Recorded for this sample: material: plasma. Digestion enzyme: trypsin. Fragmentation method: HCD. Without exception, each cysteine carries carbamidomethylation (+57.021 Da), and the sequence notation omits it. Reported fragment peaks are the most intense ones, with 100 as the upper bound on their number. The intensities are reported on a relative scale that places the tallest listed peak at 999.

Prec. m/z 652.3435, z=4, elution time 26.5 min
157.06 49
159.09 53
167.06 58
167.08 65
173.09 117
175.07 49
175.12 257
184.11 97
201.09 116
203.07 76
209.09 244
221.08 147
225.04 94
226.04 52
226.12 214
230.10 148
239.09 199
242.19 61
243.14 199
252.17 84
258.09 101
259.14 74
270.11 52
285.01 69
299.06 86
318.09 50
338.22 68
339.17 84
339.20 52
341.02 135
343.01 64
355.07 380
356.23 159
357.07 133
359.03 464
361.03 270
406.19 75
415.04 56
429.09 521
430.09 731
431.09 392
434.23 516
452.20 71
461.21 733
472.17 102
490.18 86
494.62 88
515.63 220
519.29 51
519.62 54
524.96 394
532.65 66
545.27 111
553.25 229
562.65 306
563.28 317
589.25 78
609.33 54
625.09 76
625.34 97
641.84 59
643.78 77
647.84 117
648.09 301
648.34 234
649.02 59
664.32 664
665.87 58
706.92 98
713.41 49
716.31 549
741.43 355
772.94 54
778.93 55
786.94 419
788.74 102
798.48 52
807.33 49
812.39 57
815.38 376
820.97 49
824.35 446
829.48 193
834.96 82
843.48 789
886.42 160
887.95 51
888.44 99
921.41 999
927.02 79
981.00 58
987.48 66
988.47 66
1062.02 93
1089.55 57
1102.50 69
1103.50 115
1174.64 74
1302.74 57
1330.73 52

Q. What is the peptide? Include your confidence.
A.
  NKLKYGQTIRPICLPCTEGTTR	99%

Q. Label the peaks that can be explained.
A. 175.12 -> y1; 226.12 -> b2-NH3; 230.10 -> internal PC-CO; 242.19 -> internal KL; 243.14 -> b2; 258.09 -> internal PC; 259.14 -> y2-NH3; 338.22 -> b3-H2O; 339.20 -> b3-NH3; 356.23 -> b3; 434.23 -> y4; 452.20 -> y8-H2O^2; 461.21 -> y8^2; 524.96 -> b13^3; 545.27 -> y5-H2O; 562.65 -> b14^3; 563.28 -> y5; 589.25 -> y10-NH3^2; 647.84 -> p-H2O^4; 648.09 -> p-NH3^4; 648.34 -> b16^3; 664.32 -> y6; 706.92 -> b12^2; 786.94 -> b13^2; 788.74 -> y20^3; 807.33 -> y7-NH3; 824.35 -> y7; 834.96 -> b14-NH3^2; 843.48 -> b14^2; 887.95 -> y15^2; 921.41 -> y8; 1062.02 -> y18^2

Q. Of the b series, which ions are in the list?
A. b2, b3, b12, b13, b14 and b16.

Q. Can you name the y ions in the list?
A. y1, y4, y5, y6, y7, y8, y15, y18 and y20.